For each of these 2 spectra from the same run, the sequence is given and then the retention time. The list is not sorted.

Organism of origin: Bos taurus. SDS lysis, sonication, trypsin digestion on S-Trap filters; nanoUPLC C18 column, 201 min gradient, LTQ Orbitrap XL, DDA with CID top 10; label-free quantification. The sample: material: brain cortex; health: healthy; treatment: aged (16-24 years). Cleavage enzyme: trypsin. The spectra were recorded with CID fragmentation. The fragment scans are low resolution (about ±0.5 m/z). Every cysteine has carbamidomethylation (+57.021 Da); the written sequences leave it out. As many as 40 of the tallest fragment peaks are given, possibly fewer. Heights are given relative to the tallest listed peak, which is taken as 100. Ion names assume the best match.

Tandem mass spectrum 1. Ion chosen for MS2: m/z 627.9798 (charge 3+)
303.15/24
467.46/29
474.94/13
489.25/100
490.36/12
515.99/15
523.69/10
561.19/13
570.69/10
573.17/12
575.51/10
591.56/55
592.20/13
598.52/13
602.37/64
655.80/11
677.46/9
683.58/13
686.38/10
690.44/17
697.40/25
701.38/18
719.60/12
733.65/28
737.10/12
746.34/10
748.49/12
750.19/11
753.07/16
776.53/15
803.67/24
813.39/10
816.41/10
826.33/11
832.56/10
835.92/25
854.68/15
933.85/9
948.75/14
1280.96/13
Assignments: [(489.25, "y3"), (602.37, "y4"), (591.56, "b10^2"), (697.40, "b12^2"), (803.67, "y13^2"), (303.15, "y2"), (701.38, "y5"), (690.44, "b6"), (854.68, "b14^2"), (816.41, "y6")]
Candidate peptides:
  YLKDAVECSDVIWQR, high
Retention time: 103.6 min

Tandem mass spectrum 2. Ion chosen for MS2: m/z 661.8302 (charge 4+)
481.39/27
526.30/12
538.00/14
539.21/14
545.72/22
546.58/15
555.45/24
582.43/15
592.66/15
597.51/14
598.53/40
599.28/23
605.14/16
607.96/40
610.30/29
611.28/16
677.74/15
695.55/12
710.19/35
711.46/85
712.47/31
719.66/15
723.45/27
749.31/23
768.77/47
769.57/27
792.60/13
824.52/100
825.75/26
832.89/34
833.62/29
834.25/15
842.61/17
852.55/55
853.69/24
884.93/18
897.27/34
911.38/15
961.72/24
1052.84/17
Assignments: [(824.52, "y7"), (711.46, "y6"), (852.55, "b8"), (768.77, "y14^2"), (598.53, "y16^3"), (607.96, "b17^3"), (832.89, "y15^2"), (897.27, "y16^2"), (712.47, "y6 isotope"), (610.30, "b6"), (481.39, "y8^2"), (723.45, "b7"), (961.72, "y17^2 or y8"), (853.69, "b8 isotope"), (555.45, "b10^2"), (842.61, "b16^2"), (605.14, "b11^2"), (582.43, "a6"), (597.51, "y5"), (526.30, "y4")]
Candidate peptides:
  NRPGNALEKEVESMGAHLNAYSTR, high
Retention time: 118.9 min